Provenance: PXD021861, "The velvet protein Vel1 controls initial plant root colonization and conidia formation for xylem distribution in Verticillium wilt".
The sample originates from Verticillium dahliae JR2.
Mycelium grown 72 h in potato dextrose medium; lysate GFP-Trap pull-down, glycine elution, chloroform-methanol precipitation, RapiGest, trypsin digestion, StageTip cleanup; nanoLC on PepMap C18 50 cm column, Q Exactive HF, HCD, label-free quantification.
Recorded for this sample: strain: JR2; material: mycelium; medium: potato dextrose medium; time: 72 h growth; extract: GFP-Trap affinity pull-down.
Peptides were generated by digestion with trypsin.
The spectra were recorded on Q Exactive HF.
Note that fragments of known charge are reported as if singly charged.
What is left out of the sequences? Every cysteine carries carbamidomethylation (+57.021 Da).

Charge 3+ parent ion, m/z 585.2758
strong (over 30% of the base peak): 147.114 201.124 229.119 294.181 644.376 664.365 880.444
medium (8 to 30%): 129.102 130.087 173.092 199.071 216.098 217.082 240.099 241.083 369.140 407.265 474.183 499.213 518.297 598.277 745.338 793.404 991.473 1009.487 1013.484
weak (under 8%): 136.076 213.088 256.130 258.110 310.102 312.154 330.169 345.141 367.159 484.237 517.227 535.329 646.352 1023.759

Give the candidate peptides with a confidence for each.
VETATNEESEEQLFK - confident

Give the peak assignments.
129.102	y1-H2O
130.087	y1-NH3
147.114	y1
173.092	int(TA)
199.071	int(ES-H2O)
201.124	a2
216.098	int(TN)
217.082	int(ES)
229.119	b2
240.099	int(EQ-H2O)
258.110	int(EQ)
294.181	y2
312.154	b3-H2O
330.169	b3
345.141	int(TNE)
407.265	y3
474.183	int(TNEE)
484.237	b5-H2O
518.297	y4-NH3
535.329	y4
598.277	b6-H2O
646.352	y5-H2O
664.365	y5
745.338	b7
793.404	y6
880.444	y7
991.473	y8-H2O
1009.487	y8

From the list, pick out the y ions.
y1, y2, y3, y4, y5, y6, y7 and y8.

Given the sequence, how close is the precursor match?
That is an error of +0.1 ppm, since the calculated m/z is 585.2757.

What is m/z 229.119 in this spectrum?
The identity of the m/z 229.119 peak is b2: the first 2 residues (VE), charge 1+.

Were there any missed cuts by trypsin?
None were missed.